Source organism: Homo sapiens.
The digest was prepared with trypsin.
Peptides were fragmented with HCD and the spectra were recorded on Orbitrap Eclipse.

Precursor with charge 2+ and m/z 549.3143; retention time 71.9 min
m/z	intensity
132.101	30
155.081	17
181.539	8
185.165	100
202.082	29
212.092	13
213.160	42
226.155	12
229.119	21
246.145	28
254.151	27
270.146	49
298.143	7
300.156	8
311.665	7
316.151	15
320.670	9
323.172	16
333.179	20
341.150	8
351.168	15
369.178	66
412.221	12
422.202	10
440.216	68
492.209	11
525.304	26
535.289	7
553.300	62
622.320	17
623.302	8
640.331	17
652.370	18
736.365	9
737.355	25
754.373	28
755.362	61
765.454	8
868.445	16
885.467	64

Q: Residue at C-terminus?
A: The residue is leucine or isoleucine (L/I).

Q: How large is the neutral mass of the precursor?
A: The expression (m/z − 1.00728) × 2 evaluates to 1096.614 Da.

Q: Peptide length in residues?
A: Residue count: 11.

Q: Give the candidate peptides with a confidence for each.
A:
- VLPGVDALSNI (confidence 0.99)

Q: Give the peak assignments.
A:
* 132.101 = y1
* 246.145 = y2
* 333.179 = y3
* 885.467 = y9
* 213.160 = b2
* 652.370 = b7
* 765.454 = b8
* 229.119 = y2-NH3
* 316.151 = y3-NH3
* 868.445 = y9-NH3
* 185.165 = a2
* 254.151 = PGV internal
* 300.156 = DAL internal
* 369.178 = PGVD internal
* 440.216 = PGVDA internal
* 553.300 = PGVDAL internal